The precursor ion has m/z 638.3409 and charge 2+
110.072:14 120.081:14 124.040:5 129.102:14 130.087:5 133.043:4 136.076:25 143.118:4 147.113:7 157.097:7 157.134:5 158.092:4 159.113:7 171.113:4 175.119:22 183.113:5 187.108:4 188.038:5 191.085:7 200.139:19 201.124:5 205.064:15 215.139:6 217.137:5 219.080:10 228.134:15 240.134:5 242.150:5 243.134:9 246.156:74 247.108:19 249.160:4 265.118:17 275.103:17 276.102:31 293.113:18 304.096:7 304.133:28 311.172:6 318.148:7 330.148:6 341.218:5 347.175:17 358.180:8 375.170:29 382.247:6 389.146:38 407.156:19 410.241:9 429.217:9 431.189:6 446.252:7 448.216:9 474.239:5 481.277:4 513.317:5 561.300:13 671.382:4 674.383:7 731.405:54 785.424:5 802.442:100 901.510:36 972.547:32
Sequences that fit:
#1 VGM[Oxidation]AVAGLISDAR | 0.99
Formula: C53H94N16O18S; Precursor error: +1.5 ppm; Intensity explained: 65%; Bond coverage: 10 of 12; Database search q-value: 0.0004; Precursor neutral mass: 1274.667 Da
Fragment annotation: a2 (129.102), internal-AV-CO (143.118), b2 (157.097), y1-NH3 (158.092), internal-AV (171.113), y1 (175.119), internal-IS-H2O (183.113), internal-M[Oxidation]A-CO (191.085), internal-IS (201.124), internal-GM[Oxidation] (205.064), internal-M[Oxidation]A (219.080), internal-VAG (228.134), b3-CH4SO (240.134), internal-AVA (242.150), y2 (246.156), internal-GM[Oxidation]A (276.102), b3 (304.133), b4-CH4SO (311.172), internal-M[Oxidation]AV (318.148), internal-VAGL (341.218), a4 (347.175), b4 (375.170), b5-CH4SO (410.241), y4-NH3 (431.189), y4 (448.216), b5 (474.239), b6-CH4SO (481.277), y5 (561.300), y6 (674.383), y7 (731.405), y8 (802.442), y9 (901.510), y10 (972.547)

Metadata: Species in the dataset: Spodoptera frugiperda and Trichoplusia ni. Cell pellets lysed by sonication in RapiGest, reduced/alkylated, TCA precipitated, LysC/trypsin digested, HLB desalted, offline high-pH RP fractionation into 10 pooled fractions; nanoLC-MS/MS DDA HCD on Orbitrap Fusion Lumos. Experimental condition: strain: Sf21; material: cells; extract: tryptic peptides, high pH reversed-phase prefractionated; method: MaxQuant Andromeda peak list, HCD FTMS. Digestion enzyme: trypsin. Fragment peaks have been charge-reduced to 1+ wherever their charge could be determined.